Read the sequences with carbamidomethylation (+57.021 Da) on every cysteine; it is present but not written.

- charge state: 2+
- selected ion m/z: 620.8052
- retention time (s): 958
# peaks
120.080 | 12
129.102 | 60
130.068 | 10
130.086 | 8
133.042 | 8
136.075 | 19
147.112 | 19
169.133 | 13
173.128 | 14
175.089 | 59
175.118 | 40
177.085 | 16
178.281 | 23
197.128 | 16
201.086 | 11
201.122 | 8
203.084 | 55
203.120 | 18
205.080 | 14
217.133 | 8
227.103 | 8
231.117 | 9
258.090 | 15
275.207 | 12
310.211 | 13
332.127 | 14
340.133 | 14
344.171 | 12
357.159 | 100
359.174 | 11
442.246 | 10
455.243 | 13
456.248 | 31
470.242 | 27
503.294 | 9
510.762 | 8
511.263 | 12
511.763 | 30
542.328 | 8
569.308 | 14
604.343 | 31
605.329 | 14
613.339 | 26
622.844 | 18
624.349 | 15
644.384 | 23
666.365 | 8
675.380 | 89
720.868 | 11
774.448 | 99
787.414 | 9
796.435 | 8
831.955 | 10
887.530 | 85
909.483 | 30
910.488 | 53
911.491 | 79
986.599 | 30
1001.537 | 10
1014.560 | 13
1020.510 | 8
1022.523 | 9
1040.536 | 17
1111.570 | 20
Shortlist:
1. MAEPFNFEKK (0.90)
PTMs: none
Backbone bonds with an ion: 4 of 9
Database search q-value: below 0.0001
Taxon: Mus musculus
Neutral mass: 1239.596 Da
Order taken from the database: M1-A2, P4-E8
Ions assigned: F immonium at 120.080; y1-H2O at 129.102; y1-NH3 at 130.086; y1 at 147.112; a2 at 175.089; b2 at 203.084; y2 at 275.207; b3 at 332.127; y7++ at 455.243; y8-H2O++ at 510.762; y7 at 909.483; y8-H2O at 1020.510

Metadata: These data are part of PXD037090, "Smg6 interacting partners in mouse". Organism: Mus musculus. The study asks how the NMD endonuclease SMG6 acts in male germ cells and whether it links to the chromatoid body and the piRNA pathway. Testis lysates from adult mice were immunoprecipitated with anti-SMG6, anti-SMG7 or rabbit IgG control, and the bound proteins were identified by mass spectrometry. Conditions of this sample: material: chromatoid body from testis; genotype: control (Smg6 floxed, Ngn3-Cre negative); extract: DDX4 immunoprecipitation (chromatoid body isolation). The protein sample was treated with trypsin for digestion. Data were collected with HCD fragmentation on LTQ Orbitrap Elite.